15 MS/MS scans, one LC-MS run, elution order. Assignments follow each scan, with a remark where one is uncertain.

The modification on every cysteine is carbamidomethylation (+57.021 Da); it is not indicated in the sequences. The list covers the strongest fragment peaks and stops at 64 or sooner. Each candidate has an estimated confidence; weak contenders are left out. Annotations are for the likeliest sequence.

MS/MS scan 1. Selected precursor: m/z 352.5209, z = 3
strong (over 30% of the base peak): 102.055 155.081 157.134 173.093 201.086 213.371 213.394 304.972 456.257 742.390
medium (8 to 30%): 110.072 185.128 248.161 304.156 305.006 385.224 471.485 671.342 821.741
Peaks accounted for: 102.055 [E immonium]; 110.072 [H immonium]; 157.134 [a2]; 185.128 [b2]; 248.161 [y2]; 385.224 [y3]; 456.257 [y4]; 671.342 [b7]; 742.390 [y7]
Possible peptides:
- LAEASQAHTK [0.99]
Calculated mass: 1054.5407 Da
Mass error: +0.1 ppm
Cleavages seen: 5 of 9
Protein match: ATP synthase subunit b-delta (atpFH, P9WPV3)

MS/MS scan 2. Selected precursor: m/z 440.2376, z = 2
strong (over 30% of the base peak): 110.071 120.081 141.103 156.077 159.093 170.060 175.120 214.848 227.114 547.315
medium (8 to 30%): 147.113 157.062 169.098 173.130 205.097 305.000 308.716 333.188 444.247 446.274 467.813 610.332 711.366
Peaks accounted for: 120.081 [F immonium]; 175.120 [y1]; 333.188 [y3]; 446.274 [y4]
Possible peptides:
- QSFALSAR [0.55]

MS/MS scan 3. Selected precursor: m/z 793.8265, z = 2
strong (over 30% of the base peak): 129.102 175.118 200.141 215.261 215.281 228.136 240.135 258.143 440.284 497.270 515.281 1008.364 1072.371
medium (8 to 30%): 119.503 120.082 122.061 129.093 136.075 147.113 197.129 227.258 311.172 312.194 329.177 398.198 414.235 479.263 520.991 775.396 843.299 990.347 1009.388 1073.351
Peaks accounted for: 120.082 [F immonium]; 240.135 [b2-H2O]; 258.143 [b2]; 311.172 [b3-H2O]; 329.177 [b3]; 398.198 [b4-H2O]; 497.270 [b5-H2O]; 515.281 [b5]; 1072.371 [y11]
Possible peptides:
- EKASVPGGGDM(+15.99)GGM(+15.99)DF [0.60]

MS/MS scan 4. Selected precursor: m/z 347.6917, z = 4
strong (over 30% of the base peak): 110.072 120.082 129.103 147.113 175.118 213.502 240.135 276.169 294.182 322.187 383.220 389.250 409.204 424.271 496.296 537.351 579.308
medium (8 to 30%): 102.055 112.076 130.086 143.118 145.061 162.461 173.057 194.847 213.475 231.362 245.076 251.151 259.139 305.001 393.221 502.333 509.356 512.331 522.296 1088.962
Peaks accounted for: 102.055 [E immonium]; 110.072 [H immonium]; 175.118 [y1]; 240.135 [y4-NH3(2+)]; 322.187 [b3]; 383.220 [y3]; 393.221 [b4]; 496.296 [y4]
Possible peptides:
- ALHAAADELLAHR [0.90]
Calculated mass: 1386.7368 Da
Mass error: +0.6 ppm
Cleavages seen: 5 of 12
Protein match: Gamma-glutamyl phosphate reductase (proA, P9WHV1)

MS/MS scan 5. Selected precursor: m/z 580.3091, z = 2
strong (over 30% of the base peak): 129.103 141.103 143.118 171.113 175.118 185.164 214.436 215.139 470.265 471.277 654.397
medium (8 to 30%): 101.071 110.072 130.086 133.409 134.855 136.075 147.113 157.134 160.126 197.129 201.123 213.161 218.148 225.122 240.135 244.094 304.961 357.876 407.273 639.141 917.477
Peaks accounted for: 101.071 [a2]; 136.075 [Y immonium]; 175.118 [y1]; 244.094 [b3]; 470.265 [y4]; 654.397 [y6]
Possible peptides:
- AGDYVAIPPTR [0.50]

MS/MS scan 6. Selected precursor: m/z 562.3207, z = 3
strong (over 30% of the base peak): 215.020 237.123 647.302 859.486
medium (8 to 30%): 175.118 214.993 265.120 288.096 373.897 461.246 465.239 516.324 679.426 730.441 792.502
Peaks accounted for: 175.118 [y1]; 461.246 [y5]; 647.302 [y7]; 679.426 [b7]; 792.502 [b8]
Possible peptides:
- VIGRPGVIFVGEGSAAR [0.90]
Calculated mass: 1683.9420 Da
Mass error: -1.0 ppm
Cleavages seen: 5 of 16
Protein match: Uncharacterized protein Rv2219 (Rv2219, P9WLI1)

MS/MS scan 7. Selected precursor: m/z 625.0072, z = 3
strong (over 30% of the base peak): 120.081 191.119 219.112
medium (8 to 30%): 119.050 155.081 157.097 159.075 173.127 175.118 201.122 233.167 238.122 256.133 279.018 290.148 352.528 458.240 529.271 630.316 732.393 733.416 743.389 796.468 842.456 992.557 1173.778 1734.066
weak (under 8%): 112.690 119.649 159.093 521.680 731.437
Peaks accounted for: 120.081 [F immonium]; 155.081 [PG internal]; 159.075 [SA internal]; 175.118 [y1]; 191.119 [a2]; 219.112 [b2]; 290.148 [b3]; 796.468 [y8]
Possible peptides:
- FAAPSAFQTRPSGLPGLR [0.60]

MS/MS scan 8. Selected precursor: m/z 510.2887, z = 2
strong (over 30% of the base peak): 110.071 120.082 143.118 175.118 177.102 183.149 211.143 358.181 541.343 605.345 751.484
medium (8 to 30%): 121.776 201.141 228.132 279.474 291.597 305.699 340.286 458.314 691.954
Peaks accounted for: none made
Possible peptides: unknown

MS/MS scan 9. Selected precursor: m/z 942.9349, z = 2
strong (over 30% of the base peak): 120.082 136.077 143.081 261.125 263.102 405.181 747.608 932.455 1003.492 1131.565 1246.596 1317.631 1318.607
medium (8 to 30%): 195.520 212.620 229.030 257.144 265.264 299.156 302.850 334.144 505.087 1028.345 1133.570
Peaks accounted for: 120.082 [F immonium]; 136.077 [Y immonium]; 143.081 [b2]; 263.102 [FD internal]; 405.181 [b4]; 932.455 [y8]; 1003.492 [y9]; 1131.565 [y11]; 1246.596 [y12]; 1317.631 [y13]
Possible peptides:
- AAFDYADGAAEDELSIAR [0.90]
Calculated mass: 1883.8537 Da
Mass error: +0.8 ppm
Cleavages seen: 7 of 17
Protein match: Putative L-lactate dehydrogenase (lldD2, A0A5R1ZC78)

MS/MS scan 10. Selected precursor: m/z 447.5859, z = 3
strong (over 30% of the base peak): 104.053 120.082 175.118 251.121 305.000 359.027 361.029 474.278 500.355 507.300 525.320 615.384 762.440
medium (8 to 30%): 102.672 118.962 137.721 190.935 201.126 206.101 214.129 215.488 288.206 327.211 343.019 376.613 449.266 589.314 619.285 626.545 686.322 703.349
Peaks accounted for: 175.118 [y1]; 214.129 [b2]; 288.206 [y2]; 327.211 [b3]; 474.278 [y3]; 507.300 [b5-H2O]; 525.320 [b5]; 589.314 [y4]; 686.322 [y5-NH3]; 703.349 [y5]
Possible peptides:
- GRLPTLNDWLR [0.99]
Calculated mass: 1339.7361 Da
Mass error: -0.1 ppm
Cleavages seen: 8 of 10

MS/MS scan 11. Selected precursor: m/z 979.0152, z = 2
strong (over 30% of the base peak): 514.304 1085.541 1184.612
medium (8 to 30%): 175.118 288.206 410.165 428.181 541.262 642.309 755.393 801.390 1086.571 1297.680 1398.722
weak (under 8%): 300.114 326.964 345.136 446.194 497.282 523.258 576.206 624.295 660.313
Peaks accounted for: 175.118 [y1]; 288.206 [y2]; 345.136 [b4]; 428.181 [b5-H2O]; 446.194 [b5]; 497.282 [y4-NH3]; 514.304 [y4]; 541.262 [b6-H2O]; 642.309 [b7-H2O]; 660.313 [b7]; 755.393 [b8-H2O]; 801.390 [y7]; 1085.541 [y10]; 1184.612 [y11]; 1297.680 [y12]; 1398.722 [y13]
Possible peptides:
- AGDTTITIVGNLTADPELR [0.90]
Calculated mass: 1956.0164 Da
Mass error: -0.3 ppm
Cleavages seen: 10 of 18
Protein match: Single-stranded DNA-binding protein (ssb, P9WGD5)

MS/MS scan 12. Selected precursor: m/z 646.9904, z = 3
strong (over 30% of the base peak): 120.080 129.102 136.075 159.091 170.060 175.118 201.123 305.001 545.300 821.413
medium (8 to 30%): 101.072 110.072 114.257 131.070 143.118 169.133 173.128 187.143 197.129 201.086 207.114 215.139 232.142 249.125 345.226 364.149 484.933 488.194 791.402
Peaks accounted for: 101.072 [Q immonium]; 120.080 [F immonium]; 136.075 [Y immonium]; 175.118 [y1]; 187.143 [IT-CO internal]; 197.129 [IT-H2O internal]; 201.086 [AE internal]; 207.114 [a2]; 215.139 [IT internal]; 232.142 [y2]; 345.226 [y3]; 364.149 [b3]; 545.300 [y5]; 791.402 [b7]; 821.413 [y7]
Possible peptides:
- YAEITNVAQQFEAEIGR [0.90]
Calculated mass: 1937.9483 Da
Mass error: +0.5 ppm
Cleavages seen: 7 of 16
Protein match: Uncharacterized protein Rv2629 (Rv2629, P9WL63)

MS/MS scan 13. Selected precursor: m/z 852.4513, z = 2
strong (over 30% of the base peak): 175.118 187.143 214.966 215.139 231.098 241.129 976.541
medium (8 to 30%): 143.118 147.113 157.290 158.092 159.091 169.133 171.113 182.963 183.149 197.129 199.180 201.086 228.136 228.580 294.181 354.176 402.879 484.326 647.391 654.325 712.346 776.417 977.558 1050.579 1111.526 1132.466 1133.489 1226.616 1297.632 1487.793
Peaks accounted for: 147.113 [y1]; 241.129 [b2-NH3]; 294.181 [y2]; 654.325 [b6]; 976.541 [y9-NH3]; 1050.579 [y10]; 1226.616 [b12]; 1297.632 [b13]
Possible peptides:
- TRPPSDGSSLLDALFK [0.90]
Calculated mass: 1702.8890 Da
Mass error: -0.6 ppm
Cleavages seen: 5 of 15
Protein match: Probable diacyglycerol O-acyltransferase tgs2 (tgs2, P9WKC7)

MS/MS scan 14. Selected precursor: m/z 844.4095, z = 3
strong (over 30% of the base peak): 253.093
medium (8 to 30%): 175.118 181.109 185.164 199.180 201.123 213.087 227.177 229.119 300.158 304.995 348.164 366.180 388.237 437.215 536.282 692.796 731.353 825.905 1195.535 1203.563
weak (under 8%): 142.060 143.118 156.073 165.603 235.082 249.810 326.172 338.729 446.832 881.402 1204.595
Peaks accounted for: 175.118 [y1]; 199.180 [LI-CO internal]; 201.123 [DL-CO internal]; 213.087 [DP internal]; 227.177 [LI internal]; 229.119 [DL internal]; 235.082 [b2-H2O]; 253.093 [b2]; 326.172 [PDL internal]; 348.164 [b3-H2O]; 366.180 [b3]; 388.237 [y3]; 437.215 [b4]; 536.282 [b5]; 825.905 [y14(2+)]; 881.402 [b8]; 1195.535 [y10-NH3]
Possible peptides:
- HDLAVETDPDLIESANFFEGRR [0.90]
Calculated mass: 2530.2088 Da
Mass error: -0.9 ppm
Cleavages seen: 7 of 21
Protein match: Uncharacterized protein Rv0525 (Rv0525, O06391)

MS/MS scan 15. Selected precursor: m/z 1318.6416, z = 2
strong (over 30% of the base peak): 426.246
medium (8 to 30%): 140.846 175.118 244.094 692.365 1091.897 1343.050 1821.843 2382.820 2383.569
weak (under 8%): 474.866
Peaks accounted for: 175.118 [y1]; 244.094 [b2]; 426.246 [y4]; 1821.843 [y17]
Possible peptides:
- ENLLTIMGPSDMFGELSIFDPGPR [0.60]

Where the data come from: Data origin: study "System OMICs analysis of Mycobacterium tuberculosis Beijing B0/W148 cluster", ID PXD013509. The sample analysed here came from Mycobacterium tuberculosis. Experimental condition: material: cells; medium: Middlebrook 7H9 with OADC; extract: whole-cell lysate, in-gel trypsin digest. Cleavage enzyme: trypsin. The mass spectrometer used for acquisition was Q Exactive.